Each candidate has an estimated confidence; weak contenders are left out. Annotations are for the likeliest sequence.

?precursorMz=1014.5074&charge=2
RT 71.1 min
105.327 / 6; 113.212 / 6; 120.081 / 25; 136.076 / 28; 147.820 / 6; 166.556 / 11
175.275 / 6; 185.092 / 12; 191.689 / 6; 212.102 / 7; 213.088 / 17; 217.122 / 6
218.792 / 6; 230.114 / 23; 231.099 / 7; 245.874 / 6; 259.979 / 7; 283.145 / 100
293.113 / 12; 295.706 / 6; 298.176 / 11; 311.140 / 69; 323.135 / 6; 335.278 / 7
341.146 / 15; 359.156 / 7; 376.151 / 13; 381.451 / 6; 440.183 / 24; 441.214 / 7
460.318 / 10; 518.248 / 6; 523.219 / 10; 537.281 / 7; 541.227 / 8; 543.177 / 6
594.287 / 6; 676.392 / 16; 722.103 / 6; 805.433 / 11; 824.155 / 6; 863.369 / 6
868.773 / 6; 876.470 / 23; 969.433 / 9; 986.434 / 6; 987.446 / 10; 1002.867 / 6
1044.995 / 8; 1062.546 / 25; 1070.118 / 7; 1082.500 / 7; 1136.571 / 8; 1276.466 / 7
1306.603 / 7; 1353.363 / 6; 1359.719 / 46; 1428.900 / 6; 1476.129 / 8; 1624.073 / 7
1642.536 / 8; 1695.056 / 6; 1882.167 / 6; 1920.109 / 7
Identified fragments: 120.08 is immonium F, 136.08 is immonium Y, 185.09 is int(PS), 212.10 is int(TQ-H2O), 213.09 is int(ET-H2O), 230.11 is int(TQ), 231.10 is int(ET), 283.15 is a2, 293.11 is int(YE), 298.18 is int(PSL), 311.14 is b2, 341.15 is int(ETQ-H2O), 359.16 is int(ETQ), 440.18 is b3, 460.32 is y4, 523.22 is b4-H2O, 541.23 is b4, 676.39 is y6, 805.43 is y7, 876.47 is y8, 1062.55 is y9, 1359.72 is y12
Call: FYETQPSLWAESESLLK
How sure: confident, 99%
Calculated mass: 2026.9888 Da; Bonds covered: 9 of 16; Protein: Alpha-1B-glycoprotein (A1BG, P04217); Measured neutral mass: 2027.000 Da; Stretches of unproven order: F1-Y2, P6-L8, S12-E13, S14-K17

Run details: In terms of species, the sample is from Homo sapiens. Sample conditions: clinical group: histologically normal; time: adult; material: kidney; extract: basic reversed-phase peptide fractionation; method: basic reversed-phase fractionation, LTQ Orbitrap Velos; fraction: 15. Which fragmentation method? HCD.